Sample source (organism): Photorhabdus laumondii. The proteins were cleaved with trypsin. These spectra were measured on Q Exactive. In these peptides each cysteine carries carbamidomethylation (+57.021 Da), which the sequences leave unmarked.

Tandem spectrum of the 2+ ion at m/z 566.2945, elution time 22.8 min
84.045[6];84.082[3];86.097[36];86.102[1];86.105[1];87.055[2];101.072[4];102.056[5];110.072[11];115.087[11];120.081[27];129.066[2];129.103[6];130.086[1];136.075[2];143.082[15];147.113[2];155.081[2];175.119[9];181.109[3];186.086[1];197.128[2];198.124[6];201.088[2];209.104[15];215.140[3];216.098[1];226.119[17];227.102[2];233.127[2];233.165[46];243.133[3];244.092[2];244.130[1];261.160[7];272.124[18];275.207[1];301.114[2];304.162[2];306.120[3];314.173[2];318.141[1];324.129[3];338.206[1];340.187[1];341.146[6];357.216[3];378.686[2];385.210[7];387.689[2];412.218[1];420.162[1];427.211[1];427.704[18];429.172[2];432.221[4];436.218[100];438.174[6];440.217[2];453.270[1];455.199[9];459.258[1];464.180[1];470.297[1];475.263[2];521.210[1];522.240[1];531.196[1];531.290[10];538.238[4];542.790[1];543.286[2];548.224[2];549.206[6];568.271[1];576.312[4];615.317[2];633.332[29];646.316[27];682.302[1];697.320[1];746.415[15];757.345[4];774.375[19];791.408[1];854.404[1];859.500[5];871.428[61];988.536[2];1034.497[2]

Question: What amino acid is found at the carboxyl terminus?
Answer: Arginine, written R.

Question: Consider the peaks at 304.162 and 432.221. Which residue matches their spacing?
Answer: gap=128.059; residue=glutamine (Q); residue mass=128.059

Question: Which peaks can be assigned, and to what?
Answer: 175.12 = y1 +R, 304.16 = y2 +E, 432.22 = y3 +Q, 531.29 = y4 +V, 646.32 = y5 +D, 774.38 = y6 +Q, 387.69 = y6^2, 871.43 = y7 +P, 436.22 = y7^2, 261.16 = b2 +FI, 757.35 = y6-NH3, 378.69 = y6-H2O^2, 854.40 = y7-NH3, 427.21 = y7-H2O^2, 427.70 = y7-NH3^2, 233.17 = a2, 198.12 = int PQ-CO, 216.10 = int QD-CO, 226.12 = int PQ, 244.09 = int QD, 341.15 = int PQD, 440.22 = int PQDV, 568.27 = int PQDVQ, 697.32 = int PQDVQE, 84.05 = immonium E-H2O, 86.10 = immonium L/I, 101.07 = immonium Q, 102.06 = immonium E, 120.08 = immonium F

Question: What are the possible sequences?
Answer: FIPQDVQER
P(correct): 99%
Likely also present: AAELLGTTQAR, 2+, precursor 565.81. Ions: 143.08 = b2, 272.12 = b3, 385.21 = b4, 475.26 = y4, 576.31 = y5, 633.33 = y6, 746.42 = y7, 859.50 = y8, 988.54 = y9